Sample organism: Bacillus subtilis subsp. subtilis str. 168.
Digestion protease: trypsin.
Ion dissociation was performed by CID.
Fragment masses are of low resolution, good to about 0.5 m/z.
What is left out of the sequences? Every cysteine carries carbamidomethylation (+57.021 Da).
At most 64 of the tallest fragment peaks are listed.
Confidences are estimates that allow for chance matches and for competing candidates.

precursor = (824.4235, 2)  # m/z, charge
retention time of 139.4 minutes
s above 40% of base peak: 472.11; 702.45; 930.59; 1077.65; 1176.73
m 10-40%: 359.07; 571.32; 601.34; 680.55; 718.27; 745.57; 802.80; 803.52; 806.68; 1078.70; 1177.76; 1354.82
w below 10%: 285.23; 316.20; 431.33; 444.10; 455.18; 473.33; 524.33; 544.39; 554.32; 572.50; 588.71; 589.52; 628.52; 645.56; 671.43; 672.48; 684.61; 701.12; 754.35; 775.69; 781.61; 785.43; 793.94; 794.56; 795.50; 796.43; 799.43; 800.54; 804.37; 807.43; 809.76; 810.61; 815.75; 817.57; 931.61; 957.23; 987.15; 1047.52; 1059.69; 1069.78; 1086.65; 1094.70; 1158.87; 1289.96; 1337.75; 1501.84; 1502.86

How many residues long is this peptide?
Residue count: 14.

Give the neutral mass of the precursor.
That works out to 1646.832 Da: (m/z − 1.00728) × 2.

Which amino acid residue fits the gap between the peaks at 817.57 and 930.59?
The match is leucine or isoleucine (L/I): gap 113.02, residue mass 113.08.

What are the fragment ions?
* 1077.65 = y9
* 1176.73 = y10
* 930.59 = y8
* 702.45 = y6
* 472.11 = b4
* 571.32 = b5
* 359.07 = b3
* 1078.70 = y9 13C
* 745.57 = y13²⁺
* 718.27 = b6
* 1177.76 = y10 13C
* 803.52 = a7
* 601.34 = y5
* 1354.82 = b12
* 645.56 = y11²⁺
* 701.12 = y12-H2O²⁺
* 799.43 = y7-H2O
* 431.33 = y3
* 1501.84 = b13
* 1086.65 = b10-H2O
* 1059.69 = y9-H2O
* 572.50 = b5 13C
* 554.32 = b5-NH3
* 931.61 = y8 13C
* 544.39 = y4
* 817.57 = y7
* 1047.52 = b9
* 1337.75 = b12-NH3
* 1502.86 = b13 13C

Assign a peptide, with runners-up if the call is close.
[Carbamyl]-DAEIVFLDTGLHFK
Confidence: very likely, 90%

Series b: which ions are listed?
b3, b4, b5, b6, b9, b12 and b13.

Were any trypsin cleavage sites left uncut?
No site was missed.

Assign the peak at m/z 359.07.
What appears at m/z 359.07 is b3, namely the first 3 residues (DAE), charge 1+.